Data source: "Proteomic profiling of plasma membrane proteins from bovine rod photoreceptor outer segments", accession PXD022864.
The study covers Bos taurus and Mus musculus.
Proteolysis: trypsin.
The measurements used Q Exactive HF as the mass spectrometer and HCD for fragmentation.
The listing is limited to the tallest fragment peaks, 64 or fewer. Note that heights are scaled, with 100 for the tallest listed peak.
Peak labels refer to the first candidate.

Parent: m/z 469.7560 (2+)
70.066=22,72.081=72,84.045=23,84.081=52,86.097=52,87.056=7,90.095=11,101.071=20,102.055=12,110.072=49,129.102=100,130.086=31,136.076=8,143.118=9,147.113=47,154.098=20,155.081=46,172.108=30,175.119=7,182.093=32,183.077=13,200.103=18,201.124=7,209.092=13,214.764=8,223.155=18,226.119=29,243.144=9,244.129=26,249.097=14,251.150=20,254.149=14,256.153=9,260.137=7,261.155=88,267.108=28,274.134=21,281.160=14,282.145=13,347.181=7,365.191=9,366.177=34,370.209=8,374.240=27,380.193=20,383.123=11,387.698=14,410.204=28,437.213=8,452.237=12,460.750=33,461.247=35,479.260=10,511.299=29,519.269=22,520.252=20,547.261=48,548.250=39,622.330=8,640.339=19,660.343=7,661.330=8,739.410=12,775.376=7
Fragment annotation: y1+ 147.11; y2+ 261.16; y3+ 374.24; y4+ 511.30; y4++ 256.15; y5+ 640.34; y6+ 739.41; y6++ 370.21; b2+ 200.10; y1-H2O+ 129.10; y1-NH3+ 130.09; y2-H2O+ 243.14; y2-NH3+ 244.13; y5-H2O+ 622.33; b2-H2O+ 182.09; b2-NH3+ 183.08; b3-H2O+ 281.16; b3-NH3+ 282.15; b4-H2O+ 410.20; b5-H2O+ 547.26; b5-NH3+ 548.25; b5-H2O++ 274.13; b6-H2O+ 660.34; b6-NH3+ 661.33; b7-NH3+ 775.38; b7-H2O++ 387.70; a1+ 101.07; a2+ 172.11; prec-H2O++ 460.75; prec-NH3++ 461.25; internal HI-CO 223.16; internal EH-H2O 249.10; internal HI 251.15; internal EH 267.11; internal HIN 365.19; internal VEH 366.18; internal EHI 380.19; internal AVEH 437.21; internal VEHI 479.26; imm. V 72.08; imm. E-H2O 84.05; imm. K-NH3 84.08; imm. L/I 86.10; imm. N 87.06; imm. E 102.06; imm. H 110.07
Peptide matches:
- QAVEHINK 99%
PTMs: none | Monoisotopic mass: 937.4981 Da | Explained intensity: 82% | Bonds covered: 6 of 7 | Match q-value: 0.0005